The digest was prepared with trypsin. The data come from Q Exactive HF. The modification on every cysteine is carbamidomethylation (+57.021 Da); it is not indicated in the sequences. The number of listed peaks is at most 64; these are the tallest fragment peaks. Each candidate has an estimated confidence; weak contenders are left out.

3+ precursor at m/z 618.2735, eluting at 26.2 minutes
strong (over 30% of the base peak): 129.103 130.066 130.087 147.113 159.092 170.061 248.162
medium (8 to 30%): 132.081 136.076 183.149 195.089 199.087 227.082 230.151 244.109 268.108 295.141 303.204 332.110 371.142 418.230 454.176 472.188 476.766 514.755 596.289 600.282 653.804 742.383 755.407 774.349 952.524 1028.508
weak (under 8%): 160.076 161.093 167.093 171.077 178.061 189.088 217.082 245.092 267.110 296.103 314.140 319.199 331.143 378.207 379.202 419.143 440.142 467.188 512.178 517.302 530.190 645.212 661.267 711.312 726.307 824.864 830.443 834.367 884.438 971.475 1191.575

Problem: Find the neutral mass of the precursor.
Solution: It comes to 1851.799 Da, via (m/z − 1.00728) × 3.

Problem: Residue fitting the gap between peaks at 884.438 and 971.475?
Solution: gap=87.037; residue=serine (S); residue mass=87.032

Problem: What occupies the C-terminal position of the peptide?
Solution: K = lysine.

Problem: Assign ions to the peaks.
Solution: [(147.113, "y1 +K"), (303.204, "y3 +GV"), (418.230, "y4 +D"), (517.302, "y5 +V"), (755.407, "y7 +HT"), (378.207, "y7^2+"), (884.438, "y8 +E"), (971.475, "y9 +S"), (1028.508, "y10 +G"), (514.755, "y10^2+"), (1191.575, "y11 +Y"), (596.289, "y11^2+"), (653.804, "y12^2+ +D"), (711.312, "y13^2+ +D"), (244.109, "b2 +WG"), (331.143, "b3 +S"), (129.103, "y1-H2O"), (130.087, "y1-NH3"), (824.864, "y16-H2O^2+"), (332.110, "int. TDD"), (419.143, "int. STDD"), (136.076, "imm(Y)"), (159.092, "imm(W)")]

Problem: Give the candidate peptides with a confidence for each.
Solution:
1. WGSTDDYGSEHTVDGVK (99%)

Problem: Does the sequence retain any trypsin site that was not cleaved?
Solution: No.

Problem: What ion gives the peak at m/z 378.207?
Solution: That's y7^2+ at m/z 378.207, in other words the last 7 residues (HTVDGVK), charge 2+.

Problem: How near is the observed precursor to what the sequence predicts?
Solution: We calculate m/z 618.2710, so the error is +4.1 ppm.

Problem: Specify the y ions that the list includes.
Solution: y1, y3, y4, y5, y7, y8, y9, y10, y11, y12 and y13.